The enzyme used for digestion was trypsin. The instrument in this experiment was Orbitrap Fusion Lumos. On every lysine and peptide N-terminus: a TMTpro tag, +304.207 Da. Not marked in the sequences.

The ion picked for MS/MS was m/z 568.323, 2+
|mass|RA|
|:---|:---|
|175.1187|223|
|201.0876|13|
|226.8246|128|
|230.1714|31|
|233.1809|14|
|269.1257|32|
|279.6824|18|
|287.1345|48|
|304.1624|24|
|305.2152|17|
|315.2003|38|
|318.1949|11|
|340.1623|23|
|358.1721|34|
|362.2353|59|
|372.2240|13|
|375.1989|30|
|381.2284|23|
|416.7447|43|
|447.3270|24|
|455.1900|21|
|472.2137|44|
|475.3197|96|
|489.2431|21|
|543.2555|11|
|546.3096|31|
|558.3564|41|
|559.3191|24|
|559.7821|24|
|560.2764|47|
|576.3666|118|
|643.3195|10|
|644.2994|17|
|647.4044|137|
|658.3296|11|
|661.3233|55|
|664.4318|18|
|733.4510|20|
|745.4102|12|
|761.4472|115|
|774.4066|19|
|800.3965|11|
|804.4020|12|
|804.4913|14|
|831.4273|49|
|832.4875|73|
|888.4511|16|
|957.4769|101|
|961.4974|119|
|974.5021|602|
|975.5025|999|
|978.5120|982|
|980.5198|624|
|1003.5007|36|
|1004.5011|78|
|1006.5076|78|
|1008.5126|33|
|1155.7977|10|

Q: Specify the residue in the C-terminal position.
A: Arginine (R)

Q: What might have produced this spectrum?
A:
#1 GITANAER | 99%

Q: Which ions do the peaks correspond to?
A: 175.12 is y_1; 287.13 is y_2-NH3; 304.16 is y_2; 305.22 is whole tag; 358.17 is y_3-NH3; 362.24 is b_1; 375.20 is y_3; 447.33 is a_2; 472.21 is y_4-NH3; 475.32 is b_2; 489.24 is y_4; 543.26 is y_5-NH3; 558.36 is b_3-H2O; 559.32 is precursor-H2O++; 560.28 is y_5; 576.37 is b_3; 643.32 is y_6-H2O; 644.30 is y_6-NH3; 647.40 is b_4; 661.32 is y_6; 733.45 is a_5; 761.45 is b_5; 774.41 is y_7; 804.49 is a_6; 832.49 is b_6